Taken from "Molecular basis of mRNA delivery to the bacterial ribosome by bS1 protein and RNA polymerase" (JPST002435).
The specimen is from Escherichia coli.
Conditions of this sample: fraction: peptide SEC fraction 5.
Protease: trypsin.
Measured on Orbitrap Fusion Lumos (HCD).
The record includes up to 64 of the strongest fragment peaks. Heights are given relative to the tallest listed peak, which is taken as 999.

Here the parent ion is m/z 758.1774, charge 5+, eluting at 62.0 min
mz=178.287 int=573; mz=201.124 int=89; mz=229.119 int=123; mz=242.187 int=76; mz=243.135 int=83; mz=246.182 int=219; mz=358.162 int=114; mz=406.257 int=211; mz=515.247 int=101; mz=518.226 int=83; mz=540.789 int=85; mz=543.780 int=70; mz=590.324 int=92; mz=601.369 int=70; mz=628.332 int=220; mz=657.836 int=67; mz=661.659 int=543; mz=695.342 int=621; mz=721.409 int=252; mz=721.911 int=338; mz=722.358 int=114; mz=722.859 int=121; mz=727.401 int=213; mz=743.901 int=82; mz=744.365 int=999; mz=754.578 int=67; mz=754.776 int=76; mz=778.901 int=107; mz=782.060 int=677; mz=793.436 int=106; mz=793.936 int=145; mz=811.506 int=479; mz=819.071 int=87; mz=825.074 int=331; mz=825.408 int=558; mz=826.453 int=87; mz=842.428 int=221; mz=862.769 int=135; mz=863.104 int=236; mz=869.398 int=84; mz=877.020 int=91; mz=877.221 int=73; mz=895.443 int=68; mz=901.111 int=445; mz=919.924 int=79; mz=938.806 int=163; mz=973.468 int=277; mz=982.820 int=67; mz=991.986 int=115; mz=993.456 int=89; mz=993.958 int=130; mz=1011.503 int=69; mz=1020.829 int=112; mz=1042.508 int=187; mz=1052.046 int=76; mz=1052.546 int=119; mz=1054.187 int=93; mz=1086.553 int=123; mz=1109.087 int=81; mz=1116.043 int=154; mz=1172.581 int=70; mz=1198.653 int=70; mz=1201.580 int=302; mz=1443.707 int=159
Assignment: AAIDSGLVDMIDLELFTGDDQVKETVAYAHAHDVK
Certainty: 90%
Modified residues: none | Molecular formula: C166H260N42O57S | Mass error: +1.3 ppm | Intensity explained: 64% | Protein match: 3-dehydroquinate dehydratase (aroD, Q8X5X7) | Location: 103-137 | Precursor neutral mass: 3785.851 Da | Order not fixed by the main ion series: A1-G6, G18-V26, A27-D33, V34-K35
Interpreted peaks: internal-TV (201.124), internal-ID (229.119), internal-LE (243.135), y2 (246.182), internal-DLE (358.162), b6 (515.247), b7 (628.332), y18+++ (661.659), y19+++ (695.342), b8 (727.401), y20+++ (744.365), precursor-H2O^5 (754.578), precursor-NH3^5 (754.776), y21+++ (782.060), y22+++ (825.074), y22+++ M+1 (825.408), b9 (842.428), y23+++ (862.769), y23+++ M+1 (863.104), y24+++ (901.111), y25+++ (938.806), b10 (973.468), y18++ (991.986), y9 (1011.503), y27+++ (1020.829), y19++ (1042.508), b11 (1086.553), y20++ (1116.043), y21++ (1172.581), b12 (1201.580), b14 (1443.707)